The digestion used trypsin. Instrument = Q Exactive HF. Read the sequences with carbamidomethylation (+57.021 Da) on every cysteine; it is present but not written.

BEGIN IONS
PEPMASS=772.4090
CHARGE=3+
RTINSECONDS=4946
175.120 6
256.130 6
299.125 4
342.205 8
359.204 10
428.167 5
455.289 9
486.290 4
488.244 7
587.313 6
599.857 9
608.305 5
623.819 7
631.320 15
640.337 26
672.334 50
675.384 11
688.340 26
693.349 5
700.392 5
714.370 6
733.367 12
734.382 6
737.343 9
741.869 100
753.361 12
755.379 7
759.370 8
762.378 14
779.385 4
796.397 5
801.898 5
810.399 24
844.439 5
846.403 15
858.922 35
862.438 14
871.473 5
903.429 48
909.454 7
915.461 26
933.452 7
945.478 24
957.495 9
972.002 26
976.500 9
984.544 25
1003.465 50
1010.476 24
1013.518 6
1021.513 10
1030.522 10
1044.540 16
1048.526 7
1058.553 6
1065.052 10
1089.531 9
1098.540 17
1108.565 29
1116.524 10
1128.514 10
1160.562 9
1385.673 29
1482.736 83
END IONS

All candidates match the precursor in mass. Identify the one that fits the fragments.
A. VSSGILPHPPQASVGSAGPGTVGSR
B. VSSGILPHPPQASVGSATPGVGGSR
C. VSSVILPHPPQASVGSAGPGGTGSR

C - VSSVILPHPPQASVGSAGPGGTGSR.

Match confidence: 99%
Fragment assignments: 175.120 = y1; 256.130 = b3-H2O; 486.290 = b5; 631.320 = y7; 688.340 = y8; 693.349 = y16^2+; 733.367 = y17-NH3^2+; 741.869 = y17^2+; 759.370 = y9; 801.898 = y18-NH3^2+; 810.399 = y18^2+; 846.403 = y10; 858.922 = y19^2+; 903.429 = y11; 915.461 = y20^2+; 972.002 = y21^2+; 1065.052 = y23^2+; 1089.531 = y13; 1108.565 = y24^2+; 1160.562 = y14; 1385.673 = y16; 1482.736 = y17